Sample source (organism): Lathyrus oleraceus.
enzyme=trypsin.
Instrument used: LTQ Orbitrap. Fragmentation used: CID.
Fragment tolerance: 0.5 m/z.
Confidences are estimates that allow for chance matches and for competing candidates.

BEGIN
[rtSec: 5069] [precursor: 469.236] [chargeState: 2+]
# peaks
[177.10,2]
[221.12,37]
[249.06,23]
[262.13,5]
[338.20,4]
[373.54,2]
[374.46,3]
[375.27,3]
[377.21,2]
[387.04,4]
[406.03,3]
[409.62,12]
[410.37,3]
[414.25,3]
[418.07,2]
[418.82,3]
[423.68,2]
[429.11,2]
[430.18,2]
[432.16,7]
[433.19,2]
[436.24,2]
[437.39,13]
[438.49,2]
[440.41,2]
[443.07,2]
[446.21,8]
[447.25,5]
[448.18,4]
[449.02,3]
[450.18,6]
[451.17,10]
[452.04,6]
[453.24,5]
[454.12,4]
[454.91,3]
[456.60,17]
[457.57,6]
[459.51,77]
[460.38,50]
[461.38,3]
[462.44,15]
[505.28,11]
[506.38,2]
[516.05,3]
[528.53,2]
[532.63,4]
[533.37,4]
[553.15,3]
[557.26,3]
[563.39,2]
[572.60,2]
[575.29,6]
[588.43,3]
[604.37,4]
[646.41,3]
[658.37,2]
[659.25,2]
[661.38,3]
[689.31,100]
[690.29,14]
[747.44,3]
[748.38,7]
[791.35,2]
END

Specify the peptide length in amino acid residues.
8 residues long.

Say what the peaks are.
y2+ 262.13 | y4+ 446.21 | y5+ 575.29 | y6+ 689.31 | b2+ 249.06 | b7+ 791.35 | y5-H2O+ 557.26 | y7-H2O++ 409.62 | b6-H2O+ 658.37 | a2+ 221.12 | y6+ M+1 690.29

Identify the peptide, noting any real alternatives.
1) TFNEALDK (high)